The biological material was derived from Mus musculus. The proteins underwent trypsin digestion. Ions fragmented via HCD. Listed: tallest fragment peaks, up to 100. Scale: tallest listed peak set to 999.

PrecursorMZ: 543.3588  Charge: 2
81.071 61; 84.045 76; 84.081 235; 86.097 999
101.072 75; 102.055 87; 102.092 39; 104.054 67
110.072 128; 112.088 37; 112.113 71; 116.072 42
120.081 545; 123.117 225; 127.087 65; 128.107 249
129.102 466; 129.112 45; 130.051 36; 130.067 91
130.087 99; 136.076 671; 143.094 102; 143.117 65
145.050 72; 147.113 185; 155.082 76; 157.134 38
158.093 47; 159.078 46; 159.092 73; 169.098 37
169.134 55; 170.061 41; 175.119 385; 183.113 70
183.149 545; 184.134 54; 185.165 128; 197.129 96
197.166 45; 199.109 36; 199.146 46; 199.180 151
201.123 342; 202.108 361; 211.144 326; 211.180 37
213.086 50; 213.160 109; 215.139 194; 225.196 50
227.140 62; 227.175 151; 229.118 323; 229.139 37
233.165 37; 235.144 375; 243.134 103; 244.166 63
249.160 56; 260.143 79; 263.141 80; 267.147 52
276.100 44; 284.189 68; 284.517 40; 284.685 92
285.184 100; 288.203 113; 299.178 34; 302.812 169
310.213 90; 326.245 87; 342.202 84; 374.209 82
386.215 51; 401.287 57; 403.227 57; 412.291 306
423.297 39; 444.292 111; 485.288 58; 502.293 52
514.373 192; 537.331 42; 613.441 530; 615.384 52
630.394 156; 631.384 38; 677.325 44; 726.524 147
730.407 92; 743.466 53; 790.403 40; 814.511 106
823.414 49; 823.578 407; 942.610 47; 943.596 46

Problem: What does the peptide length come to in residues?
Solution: It has 9 residues.

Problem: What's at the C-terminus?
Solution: Arginine (R)

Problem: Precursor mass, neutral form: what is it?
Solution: The expression (m/z − 1.00728) × 2 evaluates to 1084.703 Da.

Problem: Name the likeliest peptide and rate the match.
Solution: VYPIVLLIR [99%]

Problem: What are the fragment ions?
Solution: imm(L/I) 86.097 | imm(Y) 136.076 | y5 613.441 | y7 823.578 | y1 175.119 | a2 235.144 | y7 2+ 412.291 | y4 514.373 | y6 726.524 | y2 288.203 | int. PIV 310.213 | int. IVL 326.245 | int. YPI 374.209 | b2 263.141 | y3 401.287 | y1-NH3 158.093 | imm(R) 129.112 | int. PIVL 423.297 | imm(R-NH3) 112.088